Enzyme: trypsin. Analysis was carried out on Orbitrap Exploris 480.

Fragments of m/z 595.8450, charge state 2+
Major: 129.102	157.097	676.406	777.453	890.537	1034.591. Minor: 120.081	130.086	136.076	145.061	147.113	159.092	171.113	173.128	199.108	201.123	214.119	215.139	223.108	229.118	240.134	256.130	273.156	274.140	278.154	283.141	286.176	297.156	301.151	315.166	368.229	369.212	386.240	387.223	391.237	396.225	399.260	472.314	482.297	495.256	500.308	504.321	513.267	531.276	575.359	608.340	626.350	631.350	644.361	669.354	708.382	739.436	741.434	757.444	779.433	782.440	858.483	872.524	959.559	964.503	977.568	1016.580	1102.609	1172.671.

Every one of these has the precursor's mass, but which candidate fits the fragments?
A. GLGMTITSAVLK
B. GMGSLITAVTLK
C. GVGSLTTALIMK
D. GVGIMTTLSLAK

C
Matched ions (b and y): 2 for A, 1 for B, 13 for C and 5 for D.

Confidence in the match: 0.99
What each peak is:
- y1, 147.113
- y2, 278.154
- y3, 391.237
- y4, 504.321
- y5, 575.359
- y6, 676.406
- y7, 777.453
- y8, 890.537
- y9, 977.568
- y10, 1034.591
- b2, 157.097
- b3, 214.119
- b4, 301.151
- y1-NH3, 130.086
- y8-H2O, 872.524
- y9-H2O, 959.559
- y10-H2O, 1016.580
- b4-H2O, 283.141
- b5-H2O, 396.225
- b8-H2O, 669.354
- b9-H2O, 782.440
- a2, 129.102
- a4, 273.156
- GS internal, 145.061
- SL-CO internal, 173.128
- SL internal, 201.123
- LT internal, 215.139
- TTA-H2O internal, 256.130
- TTA internal, 274.140
- TAL internal, 286.176
- LTTA internal, 387.223
- TALI internal, 399.260